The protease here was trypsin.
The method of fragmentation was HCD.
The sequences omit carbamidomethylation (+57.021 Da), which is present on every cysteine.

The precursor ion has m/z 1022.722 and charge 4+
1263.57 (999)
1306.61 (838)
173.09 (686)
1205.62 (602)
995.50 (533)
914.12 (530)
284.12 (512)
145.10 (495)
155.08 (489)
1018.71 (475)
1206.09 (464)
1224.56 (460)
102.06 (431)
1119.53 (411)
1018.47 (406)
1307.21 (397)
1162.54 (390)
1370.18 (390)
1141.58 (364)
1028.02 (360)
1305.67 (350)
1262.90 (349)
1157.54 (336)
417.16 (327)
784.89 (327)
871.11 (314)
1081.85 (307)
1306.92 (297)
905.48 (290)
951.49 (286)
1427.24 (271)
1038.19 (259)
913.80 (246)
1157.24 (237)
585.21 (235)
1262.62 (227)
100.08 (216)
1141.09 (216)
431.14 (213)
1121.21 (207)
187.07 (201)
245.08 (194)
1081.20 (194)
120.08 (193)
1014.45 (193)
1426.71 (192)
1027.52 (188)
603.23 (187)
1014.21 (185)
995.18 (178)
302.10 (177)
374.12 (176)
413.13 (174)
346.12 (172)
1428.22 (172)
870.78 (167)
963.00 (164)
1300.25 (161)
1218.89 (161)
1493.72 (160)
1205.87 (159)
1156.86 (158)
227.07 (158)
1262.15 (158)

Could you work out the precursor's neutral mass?
It comes to 4086.859 Da, via (m/z − 1.00728) × 4.

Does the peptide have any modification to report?
No reportable modification.

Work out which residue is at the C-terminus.
Arginine, symbol R.

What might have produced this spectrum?
ATEDGEEDEEMIESIENLEDLKGHSVREWVSMAGPR
Probability correct: 0.99

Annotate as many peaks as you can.
* 102.06 = imm. E
* 145.10 = a2
* 155.08 = b2-H2O
* 173.09 = b2
* 187.07 = int(GE)
* 227.07 = int(ED-H2O)
* 245.08 = int(ED)
* 284.12 = b3-H2O
* 302.10 = int(EDG)
* 346.12 = int(TED)
* 374.12 = int(EED)
* 417.16 = b4
* 585.21 = b6-H2O
* 603.23 = b6
* 784.89 = y14^2
* 870.78 = y23^3
* 871.11 = y23^3 13C
* 905.48 = y16^2
* 913.80 = y24^3
* 914.12 = y24^3 13C
* 951.49 = y25^3
* 963.00 = y17^2
* 995.18 = y26^3
* 1018.47 = precursor-NH3^4
* 1018.71 = precursor-NH3^4 13C
* 1027.52 = y18^2
* 1028.02 = y18^2 13C
* 1038.19 = y27^3
* 1081.20 = y28^3
* 1119.53 = y29^3
* 1141.09 = y20^2
* 1141.58 = y20^2 13C
* 1157.54 = b30^3
* 1162.54 = y30^3
* 1205.62 = y21^2
* 1224.56 = y32^3
* 1262.15 = y22^2
* 1262.90 = y33^3
* 1305.67 = y23^2
* 1370.18 = y24^2
* 1426.71 = y25^2
* 1493.72 = y13-H2O

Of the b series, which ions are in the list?
b2, b4, b6 and b30.

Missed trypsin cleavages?
The enzyme failed to cut after K22 and R27, giving a count of 2.

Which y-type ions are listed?
y14, y16, y17, y18, y20, y21, y22, y23, y24, y25, y26, y27, y28, y29, y30, y32 and y33.